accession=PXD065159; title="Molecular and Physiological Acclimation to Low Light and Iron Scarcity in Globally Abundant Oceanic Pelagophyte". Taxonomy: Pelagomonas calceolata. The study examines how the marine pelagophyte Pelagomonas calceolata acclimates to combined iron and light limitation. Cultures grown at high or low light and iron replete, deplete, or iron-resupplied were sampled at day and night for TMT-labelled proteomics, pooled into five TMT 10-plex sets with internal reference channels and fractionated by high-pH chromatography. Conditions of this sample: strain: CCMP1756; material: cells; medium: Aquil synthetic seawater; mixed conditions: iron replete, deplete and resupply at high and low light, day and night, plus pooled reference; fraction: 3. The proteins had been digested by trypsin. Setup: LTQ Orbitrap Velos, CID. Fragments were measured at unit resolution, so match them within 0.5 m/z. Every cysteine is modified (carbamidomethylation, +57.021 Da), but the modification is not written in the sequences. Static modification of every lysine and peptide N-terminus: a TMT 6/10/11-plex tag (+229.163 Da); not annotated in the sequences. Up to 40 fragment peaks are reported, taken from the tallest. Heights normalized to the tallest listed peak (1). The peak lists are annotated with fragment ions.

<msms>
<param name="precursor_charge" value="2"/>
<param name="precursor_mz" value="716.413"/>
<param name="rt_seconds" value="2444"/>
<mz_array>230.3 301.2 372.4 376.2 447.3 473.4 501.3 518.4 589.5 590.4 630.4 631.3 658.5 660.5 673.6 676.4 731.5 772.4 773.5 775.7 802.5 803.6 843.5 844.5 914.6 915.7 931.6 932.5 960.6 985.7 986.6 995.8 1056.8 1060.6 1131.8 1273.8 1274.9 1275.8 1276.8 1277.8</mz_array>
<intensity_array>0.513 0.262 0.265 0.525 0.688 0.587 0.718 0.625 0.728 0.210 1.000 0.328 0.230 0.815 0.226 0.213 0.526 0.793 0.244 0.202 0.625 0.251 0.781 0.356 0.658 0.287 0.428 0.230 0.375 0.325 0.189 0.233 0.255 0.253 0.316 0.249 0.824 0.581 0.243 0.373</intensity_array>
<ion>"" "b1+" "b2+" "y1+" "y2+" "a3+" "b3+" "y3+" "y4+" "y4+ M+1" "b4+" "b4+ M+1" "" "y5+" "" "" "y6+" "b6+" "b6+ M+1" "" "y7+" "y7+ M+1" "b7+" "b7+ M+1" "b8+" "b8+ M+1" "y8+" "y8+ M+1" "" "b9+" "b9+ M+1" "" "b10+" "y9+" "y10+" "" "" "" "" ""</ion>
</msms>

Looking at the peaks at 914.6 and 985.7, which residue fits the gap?
For a gap of 71.1, the match is alanine (A), with residue mass 71.0.

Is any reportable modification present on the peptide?
No modifications to list.

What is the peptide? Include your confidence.
AAEEAAAAAAK 99%

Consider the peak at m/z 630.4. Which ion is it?
Identity of m/z 630.4: b4+ - the first 4 residues (AAEE), charge 1+.

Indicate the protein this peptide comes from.
50S ribosomal protein L19, chloroplastic (PCAL00307_LOCUS18931, A0A7S4A4M1), residues 222 to 232; number of other genes with the same peptide: 1.